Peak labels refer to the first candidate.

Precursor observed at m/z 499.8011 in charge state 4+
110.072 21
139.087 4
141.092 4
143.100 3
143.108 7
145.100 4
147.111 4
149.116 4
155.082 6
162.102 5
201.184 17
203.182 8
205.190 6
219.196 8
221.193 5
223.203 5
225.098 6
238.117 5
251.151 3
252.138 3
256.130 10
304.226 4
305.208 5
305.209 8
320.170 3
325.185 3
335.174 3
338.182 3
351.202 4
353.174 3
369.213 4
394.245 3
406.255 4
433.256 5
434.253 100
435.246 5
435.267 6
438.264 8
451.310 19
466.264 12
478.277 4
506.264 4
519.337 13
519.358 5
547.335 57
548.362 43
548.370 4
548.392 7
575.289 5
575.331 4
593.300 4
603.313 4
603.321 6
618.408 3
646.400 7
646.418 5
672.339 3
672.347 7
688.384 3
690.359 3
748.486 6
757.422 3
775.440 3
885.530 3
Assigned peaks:
451.31: y1 +K[+304.2054]
548.37: y2 +P
748.49: y4 +SL
885.53: y5 +H
434.25: b1 +[+304.2054]-E
547.34: b2 +L
646.40: b3 +V
406.26: a1
519.34: a2
618.41: a3
155.08: internal-PG
225.10: internal-HS
251.15: internal-LH
320.17: internal-LHS-H2O
338.18: internal-LHS
351.20: internal-VPPG
369.21: internal-PGTL
466.26: internal-PPGTL
593.30: internal-PGTLHS
603.32: internal-PPGTLH
110.07: immonium H
305.21: whole tag
Call: [+304.2054]-ELVPPGTLHSLPK[+304.2054] (prob. 90%)
Molecular formula: C78[13C]14H154N22[15N]2O24
Error: -11.3 ppm
Cleavages seen: 7 of 12

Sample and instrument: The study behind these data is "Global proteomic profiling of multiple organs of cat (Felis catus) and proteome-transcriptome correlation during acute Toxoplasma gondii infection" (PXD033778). The analysed material came from Felis catus. Digestion enzyme: trypsin. The instrument was TripleTOF 5600.